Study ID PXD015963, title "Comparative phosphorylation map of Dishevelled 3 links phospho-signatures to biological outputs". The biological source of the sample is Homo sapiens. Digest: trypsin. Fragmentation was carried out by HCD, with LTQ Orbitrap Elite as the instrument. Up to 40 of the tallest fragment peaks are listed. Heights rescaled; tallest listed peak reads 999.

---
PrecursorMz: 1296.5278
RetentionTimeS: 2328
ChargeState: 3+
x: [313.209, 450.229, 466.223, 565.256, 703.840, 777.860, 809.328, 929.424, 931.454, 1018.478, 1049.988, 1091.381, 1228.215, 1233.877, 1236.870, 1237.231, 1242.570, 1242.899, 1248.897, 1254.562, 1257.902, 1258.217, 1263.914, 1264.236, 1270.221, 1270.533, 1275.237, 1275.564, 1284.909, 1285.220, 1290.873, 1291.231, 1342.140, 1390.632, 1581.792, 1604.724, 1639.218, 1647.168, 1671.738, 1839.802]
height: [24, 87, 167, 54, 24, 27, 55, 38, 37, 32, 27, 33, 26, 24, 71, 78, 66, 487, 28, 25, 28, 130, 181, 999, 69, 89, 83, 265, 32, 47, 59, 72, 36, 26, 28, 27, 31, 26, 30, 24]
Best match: RREPGGYDSSSTLM(+15.99)SSELETTSFFDS(+79.97)DEDDSTSR
Confidence in the match: long shot
Lower-ranked matches: RREPGGYDSSSTLM(+15.99)SSELETTS(+79.97)FFDSDEDDSTSR [long shot]; RREPGGYDSSSTLM(+15.99)SSELETT(+79.97)SFFDSDEDDSTSR [long shot]; RREPGGYDSSSTLM(+15.99)SSELET(+79.97)TSFFDSDEDDSTSR [long shot]
Measured neutral mass: 3886.562 Da
Ions assigned, taking the likeliest candidate:
m/z 1275.564: b12-H2O
m/z 466.223: b8++
m/z 450.229: y4
m/z 1290.873: precursor-NH3+++
m/z 809.328: y7
m/z 565.256: y5
m/z 931.454: b8
m/z 1018.478: b9
m/z 1049.988: b19++
m/z 703.840: b13++
m/z 313.209: b2
m/z 1839.802: b17-NH3